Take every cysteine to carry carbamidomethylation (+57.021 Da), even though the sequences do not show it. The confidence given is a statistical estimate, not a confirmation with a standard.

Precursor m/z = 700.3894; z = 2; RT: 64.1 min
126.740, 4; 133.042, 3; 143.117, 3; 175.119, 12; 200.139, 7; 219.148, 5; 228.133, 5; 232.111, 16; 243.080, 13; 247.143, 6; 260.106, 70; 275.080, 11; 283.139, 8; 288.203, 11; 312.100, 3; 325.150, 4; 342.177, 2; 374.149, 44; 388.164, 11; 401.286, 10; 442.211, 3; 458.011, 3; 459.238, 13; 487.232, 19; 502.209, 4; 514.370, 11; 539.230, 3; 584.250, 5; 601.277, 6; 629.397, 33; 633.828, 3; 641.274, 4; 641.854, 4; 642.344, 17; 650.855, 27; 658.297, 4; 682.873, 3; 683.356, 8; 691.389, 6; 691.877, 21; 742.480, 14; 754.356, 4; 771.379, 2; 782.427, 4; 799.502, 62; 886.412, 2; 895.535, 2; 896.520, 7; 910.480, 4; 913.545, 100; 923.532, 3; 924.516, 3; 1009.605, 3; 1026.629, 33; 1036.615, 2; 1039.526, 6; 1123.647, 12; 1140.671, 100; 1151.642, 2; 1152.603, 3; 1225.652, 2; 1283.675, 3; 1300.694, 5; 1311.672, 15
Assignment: VCNLNGIDLLLR
Estimated probability: 0.99
PTMs: only the fixed ones | Elemental formula: C60H106N18O18S | Precursor error: -0.8 ppm | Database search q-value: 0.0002 | Source protein: Beta-catenin-like protein 1 homolog (ctnnbl1, Q9UUK1) | Protein positions: 283-294 | Protein's organism: Schizosaccharomyces pombe | Order not shown by the fragments: none
Interpreted peaks: y8 913.545; y10 1140.671; b2 260.106; y7 799.502; b3 374.149; y9 1026.629; y5 629.397; y11++ 650.855; prec-NH3++ 691.877; b4 487.232; y11-NH3++ 642.344; a2 232.111; y6 742.480; a4 459.238; y10-NH3 1123.647; y1 175.119; y2 288.203; y4 514.370; int CN 275.080; int CNL 388.164; y3 401.286; y8-NH3 896.520; int NL-CO 200.139; b5 601.277; prec-H2O++ 691.389; b5-NH3 584.250; y11 1300.694; int NL 228.133; int CNLN 502.209; y11-H2O++ 641.854; b7-NH3 754.356; b6 658.297; b6-NH3 641.274; y9-NH3 1009.605; C(cam) immonium 133.042; y11-NH3 1283.675; b8 886.412; int NLN 342.177; y8-H2O 895.535; b7 771.379; b11 1225.652

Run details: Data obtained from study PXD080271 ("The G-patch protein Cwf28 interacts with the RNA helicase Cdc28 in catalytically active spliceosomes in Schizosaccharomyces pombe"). The sample was sourced from Schizosaccharomyces pombe. Recorded for this sample: strain: h- cwf28-TAP::KanMX4; genotype: Cwf28 C-terminally TAP-tagged; material: tandem affinity purification eluate from cells; treatment: bait: Cwf28-TAP; medium: YE + 5S, 32 °C; extract: tandem affinity purification, tryptic digest. Proteolysis: trypsin. Fragment spectra were generated by HCD and measured on LTQ Orbitrap Elite.